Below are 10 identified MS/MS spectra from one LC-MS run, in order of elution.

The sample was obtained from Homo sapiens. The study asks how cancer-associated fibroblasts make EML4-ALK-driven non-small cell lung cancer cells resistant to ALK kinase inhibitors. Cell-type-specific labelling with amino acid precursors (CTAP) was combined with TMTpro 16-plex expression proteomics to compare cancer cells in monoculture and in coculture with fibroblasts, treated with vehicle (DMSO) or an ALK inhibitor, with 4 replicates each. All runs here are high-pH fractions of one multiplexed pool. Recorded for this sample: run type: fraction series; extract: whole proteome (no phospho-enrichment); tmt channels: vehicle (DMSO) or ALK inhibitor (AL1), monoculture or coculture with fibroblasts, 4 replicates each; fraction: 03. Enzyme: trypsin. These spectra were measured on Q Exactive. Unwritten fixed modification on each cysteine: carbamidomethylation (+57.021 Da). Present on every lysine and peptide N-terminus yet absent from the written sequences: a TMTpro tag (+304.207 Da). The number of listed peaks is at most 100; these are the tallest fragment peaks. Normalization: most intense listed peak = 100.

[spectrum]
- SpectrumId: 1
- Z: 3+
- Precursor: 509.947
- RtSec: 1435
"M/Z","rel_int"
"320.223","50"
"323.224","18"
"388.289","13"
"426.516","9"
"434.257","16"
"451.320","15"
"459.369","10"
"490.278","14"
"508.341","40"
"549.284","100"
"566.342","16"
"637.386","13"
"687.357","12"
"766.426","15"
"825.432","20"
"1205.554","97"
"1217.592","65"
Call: EDGREEGK (prob. 0.99)
Organism: Homo sapiens
Order taken from the database: G3-R4
Peaks accounted for: 434.257: b1, 451.320: y1, 490.278: y6^2+, 508.341: y2, 549.284: b2, 637.386: y3, 766.426: y4

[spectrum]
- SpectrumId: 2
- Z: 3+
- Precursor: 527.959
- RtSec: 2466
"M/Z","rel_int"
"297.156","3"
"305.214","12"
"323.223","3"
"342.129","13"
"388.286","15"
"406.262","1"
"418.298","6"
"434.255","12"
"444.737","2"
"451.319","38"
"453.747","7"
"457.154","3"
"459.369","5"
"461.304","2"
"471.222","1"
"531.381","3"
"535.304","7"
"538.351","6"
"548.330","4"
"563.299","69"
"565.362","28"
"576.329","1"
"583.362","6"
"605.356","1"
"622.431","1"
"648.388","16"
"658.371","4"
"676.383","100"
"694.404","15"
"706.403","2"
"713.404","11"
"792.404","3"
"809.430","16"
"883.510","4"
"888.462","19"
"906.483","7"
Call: EELPDENK (prob. 0.99)
Organism: Homo sapiens
Order taken from the database: none
Peaks accounted for: 305.214: tag ion, 342.129: int PDE, 406.262: a1, 434.255: b1, 444.737: y5-18^2+, 451.319: y1, 453.747: y5^2+, 535.304: a2, 548.330: y2-17, 563.299: b2, 565.362: y2, 648.388: a3, 658.371: b3-18, 676.383: b3, 694.404: y3, 792.404: y4-17, 809.430: y4, 888.462: b5, 906.483: y5

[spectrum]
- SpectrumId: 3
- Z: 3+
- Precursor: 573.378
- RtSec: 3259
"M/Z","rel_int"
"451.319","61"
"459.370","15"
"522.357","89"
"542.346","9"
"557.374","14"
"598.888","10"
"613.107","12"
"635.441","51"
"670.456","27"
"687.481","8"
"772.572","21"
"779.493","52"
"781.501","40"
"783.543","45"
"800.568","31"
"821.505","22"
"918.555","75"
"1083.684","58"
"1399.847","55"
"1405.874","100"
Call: DIRALIPLAK (prob. 0.90)
Organism: Homo sapiens
Order taken from the database: D1-P7
Peaks accounted for: 451.319: y1, 522.357: y2, 542.346: b7^2+, 598.888: b8^2+, 635.441: y3, 1083.684: b7

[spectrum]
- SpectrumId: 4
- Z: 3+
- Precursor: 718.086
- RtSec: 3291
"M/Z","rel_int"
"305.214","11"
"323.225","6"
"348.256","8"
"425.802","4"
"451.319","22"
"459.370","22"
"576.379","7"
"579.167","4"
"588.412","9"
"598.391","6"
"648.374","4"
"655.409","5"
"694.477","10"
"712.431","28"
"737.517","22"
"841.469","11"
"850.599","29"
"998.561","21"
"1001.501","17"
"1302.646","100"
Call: KIPGFCEGGFK (prob. 0.99)
Organism: Homo sapiens
Order taken from the database: P3-F5
Peaks accounted for: 305.214: tag ion, 425.802: b2^2+, 451.319: y1, 576.379: b5^2+, 598.391: y2, 655.409: y3, 712.431: y4, 737.517: b1, 841.469: y5, 850.599: b2, 1001.501: y6, 1302.646: y9

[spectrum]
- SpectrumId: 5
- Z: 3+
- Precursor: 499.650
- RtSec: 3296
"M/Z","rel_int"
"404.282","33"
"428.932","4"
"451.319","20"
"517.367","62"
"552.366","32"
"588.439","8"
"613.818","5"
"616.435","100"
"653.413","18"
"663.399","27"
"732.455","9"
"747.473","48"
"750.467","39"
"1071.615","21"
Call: VIVMPTTK (prob. 0.99)
Organism: Homo sapiens
Order taken from the database: none
Peaks accounted for: 404.282: b1, 451.319: y1, 517.367: b2, 552.366: y2, 588.439: a3, 616.435: b3, 653.413: y3, 732.455: y4-18, 747.473: b4, 750.467: y4

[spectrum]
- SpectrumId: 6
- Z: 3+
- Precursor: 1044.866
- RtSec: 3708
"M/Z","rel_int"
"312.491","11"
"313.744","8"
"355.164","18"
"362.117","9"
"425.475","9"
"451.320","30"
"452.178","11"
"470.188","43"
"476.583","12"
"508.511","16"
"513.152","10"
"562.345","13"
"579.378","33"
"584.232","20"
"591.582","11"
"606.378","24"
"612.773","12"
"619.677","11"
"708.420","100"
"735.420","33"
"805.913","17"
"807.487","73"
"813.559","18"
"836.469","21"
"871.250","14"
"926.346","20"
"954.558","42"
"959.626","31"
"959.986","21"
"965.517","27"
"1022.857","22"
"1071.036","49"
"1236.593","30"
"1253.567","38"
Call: TTVETEDSSVENPEQDLFVEQK (prob. 0.90)
Organism: Homo sapiens
Order taken from the database: T1-V3, D7-L17
Peaks accounted for: 355.164: int PEQ, 451.320: y1, 470.188: int ENPE, 579.378: y2, 606.378: b3, 708.420: y3, 735.420: b4, 807.487: y4, 836.469: b5, 954.558: y5, 965.517: b6, 1236.593: b9-18

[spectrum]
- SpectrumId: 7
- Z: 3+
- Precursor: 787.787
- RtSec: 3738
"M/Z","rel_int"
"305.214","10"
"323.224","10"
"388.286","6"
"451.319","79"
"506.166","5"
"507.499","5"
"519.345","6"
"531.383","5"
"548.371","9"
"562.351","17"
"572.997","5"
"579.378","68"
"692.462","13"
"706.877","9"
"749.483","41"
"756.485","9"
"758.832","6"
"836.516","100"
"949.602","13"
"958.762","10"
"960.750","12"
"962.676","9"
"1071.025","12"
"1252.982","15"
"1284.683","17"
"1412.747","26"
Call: MRLESLSYQLSGLQK (prob. 0.99)
Organism: Homo sapiens
Order taken from the database: M1-Y8
Peaks accounted for: 305.214: tag ion, 451.319: y1, 562.351: y2-17, 579.378: y2, 692.462: y3, 706.877: b9^2+, 749.483: y4, 836.516: y5, 949.602: y6, 1284.683: b8, 1412.747: b9

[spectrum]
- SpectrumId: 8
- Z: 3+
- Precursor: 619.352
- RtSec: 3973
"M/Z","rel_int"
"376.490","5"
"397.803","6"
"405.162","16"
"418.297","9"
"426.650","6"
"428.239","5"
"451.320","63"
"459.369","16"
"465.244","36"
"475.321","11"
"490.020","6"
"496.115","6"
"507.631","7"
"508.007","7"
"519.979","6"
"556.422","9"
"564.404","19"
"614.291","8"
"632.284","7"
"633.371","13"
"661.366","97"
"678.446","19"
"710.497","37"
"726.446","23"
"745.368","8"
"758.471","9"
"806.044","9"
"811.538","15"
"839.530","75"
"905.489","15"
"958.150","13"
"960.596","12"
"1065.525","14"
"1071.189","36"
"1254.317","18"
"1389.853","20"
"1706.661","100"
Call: CPVPFCLNIK (prob. 0.99)
Order taken from the database: P2-V3, P4-F5
Peaks accounted for: 405.162: int PFC, 451.320: y1, 465.244: b1, 564.404: y2, 632.284: int PFCLN, 633.371: a3, 661.366: b3, 678.446: y3, 745.368: int PFCLNI, 905.489: b5, 1065.525: b6

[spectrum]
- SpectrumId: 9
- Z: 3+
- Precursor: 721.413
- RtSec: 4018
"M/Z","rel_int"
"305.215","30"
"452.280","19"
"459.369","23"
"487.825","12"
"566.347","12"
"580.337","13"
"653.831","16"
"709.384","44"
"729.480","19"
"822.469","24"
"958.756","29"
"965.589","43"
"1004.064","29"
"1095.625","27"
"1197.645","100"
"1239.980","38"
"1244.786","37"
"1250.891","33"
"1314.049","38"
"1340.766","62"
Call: FQELFVEPFNRK (prob. 0.90)
Organism: Homo sapiens
Order taken from the database: F5-E7, P8-K12
Peaks accounted for: 305.215: tag ion, 452.280: b1, 580.337: b2, 709.384: b3, 822.469: b4, 965.589: y5, 1197.645: b7, 1340.766: y8

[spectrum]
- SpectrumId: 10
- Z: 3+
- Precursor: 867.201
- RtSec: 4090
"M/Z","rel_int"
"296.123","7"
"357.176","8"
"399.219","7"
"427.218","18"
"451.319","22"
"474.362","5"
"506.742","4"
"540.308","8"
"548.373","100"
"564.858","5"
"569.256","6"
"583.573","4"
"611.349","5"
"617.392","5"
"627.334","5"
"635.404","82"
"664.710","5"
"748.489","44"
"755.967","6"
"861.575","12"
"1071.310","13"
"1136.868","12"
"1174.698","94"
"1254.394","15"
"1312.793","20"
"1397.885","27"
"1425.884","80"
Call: RINAGLNVIGIPSEIISPK (prob. 0.90)
Organism: Homo sapiens
Order taken from the database: R1-G10, P12-E14
Peaks accounted for: 427.218: int IPSE, 451.319: y1, 548.373: y2, 617.392: y3-18, 627.334: int PSEIIS, 635.404: y3, 748.489: y4, 861.575: y5, 1174.698: y8, 1312.793: b10, 1397.885: a11, 1425.884: b11